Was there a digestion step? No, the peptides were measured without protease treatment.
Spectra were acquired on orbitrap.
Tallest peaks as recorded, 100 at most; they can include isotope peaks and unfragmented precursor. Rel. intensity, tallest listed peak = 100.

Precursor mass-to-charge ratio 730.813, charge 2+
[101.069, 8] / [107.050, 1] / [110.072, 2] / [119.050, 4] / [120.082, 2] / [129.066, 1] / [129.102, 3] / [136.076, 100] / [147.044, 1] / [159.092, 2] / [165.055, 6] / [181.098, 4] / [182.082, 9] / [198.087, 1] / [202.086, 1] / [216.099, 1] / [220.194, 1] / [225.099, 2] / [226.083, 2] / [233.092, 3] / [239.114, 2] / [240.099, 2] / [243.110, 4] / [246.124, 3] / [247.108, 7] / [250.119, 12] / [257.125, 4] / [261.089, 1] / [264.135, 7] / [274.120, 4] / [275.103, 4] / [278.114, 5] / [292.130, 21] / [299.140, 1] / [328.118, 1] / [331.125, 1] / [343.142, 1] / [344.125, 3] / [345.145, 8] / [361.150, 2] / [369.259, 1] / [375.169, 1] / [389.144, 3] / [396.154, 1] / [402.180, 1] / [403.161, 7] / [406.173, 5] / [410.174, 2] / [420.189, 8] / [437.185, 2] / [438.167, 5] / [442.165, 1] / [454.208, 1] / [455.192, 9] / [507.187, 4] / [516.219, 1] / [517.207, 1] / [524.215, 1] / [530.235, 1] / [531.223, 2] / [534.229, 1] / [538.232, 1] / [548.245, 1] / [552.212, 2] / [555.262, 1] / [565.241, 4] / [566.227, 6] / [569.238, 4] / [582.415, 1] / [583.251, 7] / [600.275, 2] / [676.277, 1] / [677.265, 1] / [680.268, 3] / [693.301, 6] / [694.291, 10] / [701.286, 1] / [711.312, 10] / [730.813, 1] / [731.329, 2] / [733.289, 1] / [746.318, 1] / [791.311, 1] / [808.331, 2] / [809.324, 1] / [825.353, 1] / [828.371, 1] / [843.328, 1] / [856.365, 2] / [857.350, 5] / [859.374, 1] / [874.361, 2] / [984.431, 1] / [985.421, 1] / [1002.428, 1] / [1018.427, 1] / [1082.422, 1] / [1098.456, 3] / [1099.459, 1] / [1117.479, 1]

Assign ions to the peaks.
182.082 → y1 +Y
345.145 → y2 +Y
292.130 → b2 +QY
455.192 → b3 +Y
583.251 → b4 +Q
711.312 → b5 +Q
1002.428 → b7 +YQ
442.165 → y3-NH3
569.238 → y4-H2O
733.289 → y5-NH3
274.120 → b2-H2O
275.103 → b2-NH3
437.185 → b3-H2O
438.167 → b3-NH3
565.241 → b4-H2O
566.227 → b4-NH3
693.301 → b5-H2O
694.291 → b5-NH3
856.365 → b6-H2O
857.350 → b6-NH3
984.431 → b7-H2O
1098.456 → b8-H2O
101.069 → a1
264.135 → a2
730.813 → precursor++
243.110 → int QN
250.119 → int NY-CO
257.125 → int QQ
278.114 → int NY
406.173 → int YQN
420.189 → int YQQ
534.229 → int QYQN
548.245 → int QQYQ
136.076 → Y immonium
1099.459 → b8-H2O isotope

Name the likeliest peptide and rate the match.
- QYYQQYQNYY	confident

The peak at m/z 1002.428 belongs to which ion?
m/z 1002.428, ion b7, the first 7 residues (QYYQQYQ), charge 1+.

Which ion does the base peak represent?
It is Y immonium at m/z 136.076: the immonium ion of tyrosine.

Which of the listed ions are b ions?
b2, b3, b4, b5 and b7.